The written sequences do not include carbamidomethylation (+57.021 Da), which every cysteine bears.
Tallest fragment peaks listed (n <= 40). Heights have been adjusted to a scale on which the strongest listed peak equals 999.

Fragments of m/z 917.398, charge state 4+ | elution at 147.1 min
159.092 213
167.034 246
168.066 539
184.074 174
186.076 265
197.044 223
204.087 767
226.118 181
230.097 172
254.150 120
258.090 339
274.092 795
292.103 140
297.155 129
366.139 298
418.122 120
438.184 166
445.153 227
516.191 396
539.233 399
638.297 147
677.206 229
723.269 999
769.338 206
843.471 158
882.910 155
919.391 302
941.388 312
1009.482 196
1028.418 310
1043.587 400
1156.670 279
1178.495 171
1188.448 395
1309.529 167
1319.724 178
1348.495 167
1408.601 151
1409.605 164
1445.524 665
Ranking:
1) MPQASFQEMAGM(+15.99)VDKIVATVAPCCSGDMVTCMK	70%
2) MPQASFQEM(+15.99)AGMVDKIVATVAPCCSGDMVTCMK	20%
Same sequence; the site is what is uncertain.
Source protein: Albumin 2 (alb2, Q03156) | Residues: 241-273 | Taxon: Salmo salar | Measured neutral mass: 3665.563 Da
Assignments, assuming the first:
mz,ion
297.155,internal PQA
418.122,internal PCC
438.184,y3
539.233,y4
638.297,y5
723.269,y12^2
769.338,y6
919.391,b8
941.388,y8
1028.418,y9
1178.495,b11
1188.448,y10
1348.495,y11
1445.524,y12

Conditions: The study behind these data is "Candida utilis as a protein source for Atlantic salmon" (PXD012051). The sample was prepared from Salmo salar. Sample details: material: blood plasma. Peptides were generated by digestion with trypsin. Analysis was carried out on Q Exactive.